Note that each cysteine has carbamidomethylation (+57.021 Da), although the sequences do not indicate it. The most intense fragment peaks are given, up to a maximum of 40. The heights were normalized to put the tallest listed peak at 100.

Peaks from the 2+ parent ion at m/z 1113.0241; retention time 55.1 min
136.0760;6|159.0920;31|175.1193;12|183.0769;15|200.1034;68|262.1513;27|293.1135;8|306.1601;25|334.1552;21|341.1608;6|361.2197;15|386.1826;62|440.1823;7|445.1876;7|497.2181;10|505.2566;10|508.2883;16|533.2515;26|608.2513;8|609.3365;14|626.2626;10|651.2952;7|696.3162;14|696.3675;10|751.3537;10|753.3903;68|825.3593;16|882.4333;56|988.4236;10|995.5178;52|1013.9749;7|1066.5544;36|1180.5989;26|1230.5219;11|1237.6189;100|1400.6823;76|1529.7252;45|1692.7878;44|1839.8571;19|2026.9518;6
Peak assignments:
- 136.0760: Imm-Y
- 159.0920: Imm-W
- 175.1193: y1
- 183.0769: b2-17
- 200.1034: b2
- 262.1513: y2
- 293.1135: YE internal
- 306.1601: WF-28 internal
- 334.1552: WF internal
- 361.2197: y3
- 386.1826: b3
- 440.1823: FYE internal
- 497.2181: WFY internal
- 505.2566: a4
- 508.2883: y4
- 533.2515: b4
- 609.3365: y5
- 626.2626: WFYE internal
- 696.3162: b5
- 696.3675: y6
- 753.3903: y7
- 825.3593: b6
- 882.4333: y8
- 988.4236: b7
- 995.5178: y9
- 1066.5544: y10
- 1180.5989: y11
- 1230.5219: b10
- 1237.6189: y12
- 1400.6823: y13
- 1529.7252: y14
- 1692.7878: y15
- 1839.8571: y16
ID: AQWFYEYGNALEGSTFVSR
Reliability: 99%
Modifications: none
Formula: C103H141N25O31
Calculated monoisotopic mass: 2224.0225 Da
Precursor mass error: +5.0 ppm
Matched intensity: 95%
Cleavages seen: 17 of 18
Taxon: Homo sapiens

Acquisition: Species: Homo sapiens. Cleaved with trypsin. Dissociation method: HCD.